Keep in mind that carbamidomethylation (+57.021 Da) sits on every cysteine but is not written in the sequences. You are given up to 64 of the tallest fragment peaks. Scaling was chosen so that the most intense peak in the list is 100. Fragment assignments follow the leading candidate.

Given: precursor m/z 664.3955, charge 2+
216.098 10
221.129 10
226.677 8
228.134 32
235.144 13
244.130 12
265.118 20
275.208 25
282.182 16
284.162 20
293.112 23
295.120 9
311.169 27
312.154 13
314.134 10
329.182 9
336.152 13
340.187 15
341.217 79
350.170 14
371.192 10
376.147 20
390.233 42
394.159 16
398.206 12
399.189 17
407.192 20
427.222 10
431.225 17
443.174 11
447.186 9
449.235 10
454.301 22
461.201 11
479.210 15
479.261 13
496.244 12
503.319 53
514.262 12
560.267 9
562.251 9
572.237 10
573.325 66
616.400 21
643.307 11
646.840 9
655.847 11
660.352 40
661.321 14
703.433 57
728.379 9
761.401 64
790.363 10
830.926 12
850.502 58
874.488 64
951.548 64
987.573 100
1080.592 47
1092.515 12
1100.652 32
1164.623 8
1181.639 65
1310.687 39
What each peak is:
573.33 → y5
660.35 → y6 +S
761.40 → y7 +T
874.49 → y8 +L
987.57 → y9 +L
1100.65 → y10 +I
228.13 → b2 +NL
341.22 → b3 +I
454.30 → b4 +L
314.13 → int. SPE
340.19 → int. PEL
Ranked matches:
1. NLILLTSPELSK 0.99
PTMs: none
Matched intensity: 34%
Backbone bonds with an ion: 6 of 11
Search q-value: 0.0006
Precursor neutral mass: 1326.776 Da
Specificity: one end was not made by the enzyme
Order taken from the database: N1-L2, P8-K12

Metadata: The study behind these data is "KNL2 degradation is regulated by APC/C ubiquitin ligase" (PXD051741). The specimen is from Arabidopsis thaliana. The protein sample was treated with trypsin for digestion. Analysis was carried out on maXis.